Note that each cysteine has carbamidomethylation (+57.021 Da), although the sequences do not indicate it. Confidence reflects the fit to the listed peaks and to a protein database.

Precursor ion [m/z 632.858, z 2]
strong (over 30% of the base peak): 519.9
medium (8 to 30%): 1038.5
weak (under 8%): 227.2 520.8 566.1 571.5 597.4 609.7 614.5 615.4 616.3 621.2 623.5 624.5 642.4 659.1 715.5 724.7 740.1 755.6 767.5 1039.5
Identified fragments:
1038.5  y(9)+
519.9  y(9)++
623.5  b(5)+
1039.5  y(9)+ isotope
First choice: LIPWLAFGGYK
Probability correct: 0.90
Monoisotopic mass: 1263.7016 Da; Intensity explained: 80%; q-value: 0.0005; Precursor neutral mass: 1263.701 Da; Order taken from the database: P3-L5, A6-K11

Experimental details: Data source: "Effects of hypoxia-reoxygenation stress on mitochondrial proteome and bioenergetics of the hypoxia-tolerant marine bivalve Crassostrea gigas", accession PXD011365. Organism: Magallana gigas. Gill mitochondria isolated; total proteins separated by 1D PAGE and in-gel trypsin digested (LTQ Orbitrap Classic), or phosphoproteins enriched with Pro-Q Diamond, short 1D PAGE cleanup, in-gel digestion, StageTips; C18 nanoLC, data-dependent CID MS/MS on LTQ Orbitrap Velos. Experimental condition: material: gill mitochondria; extract: phosphoprotein-enriched mitochondrial proteins. Enzyme used for proteolysis: trypsin. Fragmented using CID. MS2 resolution: low (0.5 m/z tolerance).